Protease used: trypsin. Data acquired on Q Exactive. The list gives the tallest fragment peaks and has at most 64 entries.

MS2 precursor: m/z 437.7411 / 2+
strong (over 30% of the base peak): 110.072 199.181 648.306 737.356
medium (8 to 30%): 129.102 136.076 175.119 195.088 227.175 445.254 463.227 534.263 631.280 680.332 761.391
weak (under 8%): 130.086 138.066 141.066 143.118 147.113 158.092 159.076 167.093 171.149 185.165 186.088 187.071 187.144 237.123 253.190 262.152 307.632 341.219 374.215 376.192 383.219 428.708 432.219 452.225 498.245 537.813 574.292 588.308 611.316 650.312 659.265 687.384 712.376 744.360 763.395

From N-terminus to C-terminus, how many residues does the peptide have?
Its length is 8 residues.

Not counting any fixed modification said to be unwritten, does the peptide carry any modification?
No, none.

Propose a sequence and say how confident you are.
  LLNASNSR (prob. 0.99)

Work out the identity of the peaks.
- int. AS-H2O, 141.066
- y1-NH3, 158.092
- int. AS, 159.076
- y1, 175.119
- int. NA, 186.088
- a2, 199.181
- b2, 227.175
- y2, 262.152
- b3, 341.219
- y3, 376.192
- y4, 463.227
- y5, 534.263
- y6-NH3, 631.280
- y6, 648.306
- y7-NH3, 744.360
- y7, 761.391

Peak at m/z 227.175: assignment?
m/z 227.175 is b2: the first 2 residues (LL), charge 1+.

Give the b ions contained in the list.
b2 and b3.

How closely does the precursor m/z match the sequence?
The theoretical value, m/z 437.7407, yields a relative error of +0.9 ppm.

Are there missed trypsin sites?
No missed cleavages.